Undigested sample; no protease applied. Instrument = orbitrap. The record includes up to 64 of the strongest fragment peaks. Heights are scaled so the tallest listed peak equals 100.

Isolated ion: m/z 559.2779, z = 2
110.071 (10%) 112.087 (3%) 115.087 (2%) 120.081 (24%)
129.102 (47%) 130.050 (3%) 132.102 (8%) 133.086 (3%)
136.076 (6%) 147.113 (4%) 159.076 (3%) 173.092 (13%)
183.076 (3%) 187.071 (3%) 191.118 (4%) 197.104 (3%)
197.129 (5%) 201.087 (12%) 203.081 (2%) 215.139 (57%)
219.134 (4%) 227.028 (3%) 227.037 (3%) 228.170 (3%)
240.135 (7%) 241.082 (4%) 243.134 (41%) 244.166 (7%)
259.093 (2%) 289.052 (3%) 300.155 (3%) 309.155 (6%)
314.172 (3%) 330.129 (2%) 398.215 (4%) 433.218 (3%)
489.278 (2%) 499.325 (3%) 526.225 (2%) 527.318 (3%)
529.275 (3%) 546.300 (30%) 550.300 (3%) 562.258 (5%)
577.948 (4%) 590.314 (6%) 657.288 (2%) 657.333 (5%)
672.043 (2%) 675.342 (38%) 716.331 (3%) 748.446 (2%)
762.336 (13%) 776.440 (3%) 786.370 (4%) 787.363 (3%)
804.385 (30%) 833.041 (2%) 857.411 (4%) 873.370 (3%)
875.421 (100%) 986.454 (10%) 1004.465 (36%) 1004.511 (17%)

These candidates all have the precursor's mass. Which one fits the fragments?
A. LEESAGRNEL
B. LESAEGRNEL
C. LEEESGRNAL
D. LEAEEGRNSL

Chosen: D (LEAEEGRNSL). b and y ions matched to peaks: 6 for A, 6 for B, 5 for C and 11 for D.

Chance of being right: 99%
Peaks accounted for:
m/z 132.102: y1
m/z 219.134: y2
m/z 489.278: y4
m/z 546.300: y5
m/z 675.342: y6
m/z 804.385: y7
m/z 875.421: y8
m/z 1004.465: y9
m/z 243.134: b2
m/z 314.172: b3
m/z 986.454: b9
m/z 529.275: y5-NH3
m/z 657.333: y6-H2O
m/z 786.370: y7-H2O
m/z 787.363: y7-NH3
m/z 857.411: y8-H2O
m/z 215.139: a2
m/z 159.076: EG-CO internal
m/z 173.092: EA-CO internal
m/z 183.076: EA-H2O internal
m/z 187.071: EG internal
m/z 201.087: EA internal
m/z 241.082: EE-H2O internal
m/z 259.093: EE internal
m/z 330.129: EAE internal
m/z 112.087: immonium R-NH3